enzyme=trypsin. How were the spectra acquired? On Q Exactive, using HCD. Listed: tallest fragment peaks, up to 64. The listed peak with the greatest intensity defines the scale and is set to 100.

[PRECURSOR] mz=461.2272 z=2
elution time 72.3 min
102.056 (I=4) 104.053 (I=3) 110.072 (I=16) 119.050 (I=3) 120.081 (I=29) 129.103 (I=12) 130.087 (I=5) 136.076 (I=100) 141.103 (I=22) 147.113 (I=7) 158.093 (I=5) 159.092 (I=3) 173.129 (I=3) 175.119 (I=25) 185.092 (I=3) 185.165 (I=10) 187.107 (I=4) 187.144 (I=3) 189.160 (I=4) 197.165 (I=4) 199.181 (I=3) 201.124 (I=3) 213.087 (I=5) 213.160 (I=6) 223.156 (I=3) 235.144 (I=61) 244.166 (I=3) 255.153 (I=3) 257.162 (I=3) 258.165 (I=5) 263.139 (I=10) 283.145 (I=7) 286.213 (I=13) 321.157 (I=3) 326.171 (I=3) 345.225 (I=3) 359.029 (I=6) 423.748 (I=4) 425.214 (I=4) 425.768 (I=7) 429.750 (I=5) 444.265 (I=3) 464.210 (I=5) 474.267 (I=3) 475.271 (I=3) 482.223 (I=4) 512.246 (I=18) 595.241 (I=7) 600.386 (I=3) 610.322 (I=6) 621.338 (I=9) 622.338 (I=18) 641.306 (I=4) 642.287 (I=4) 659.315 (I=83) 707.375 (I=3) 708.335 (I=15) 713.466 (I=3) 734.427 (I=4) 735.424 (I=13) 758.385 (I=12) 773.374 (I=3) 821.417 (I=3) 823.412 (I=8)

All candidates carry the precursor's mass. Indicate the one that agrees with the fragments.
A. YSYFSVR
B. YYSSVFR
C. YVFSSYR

Candidate C. Matches (b and y ions) = 2 for A, 2 for B and 6 for C.

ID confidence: high, 99%
Peak identities:
120.08	immonium F
136.08	immonium Y
158.09	y1-NH3
175.12	y1
235.14	a2
263.14	b2
321.16	y2-NH3
425.21	y3
512.25	y4
641.31	y5-H2O
642.29	y5-NH3
659.32	y5
758.39	y6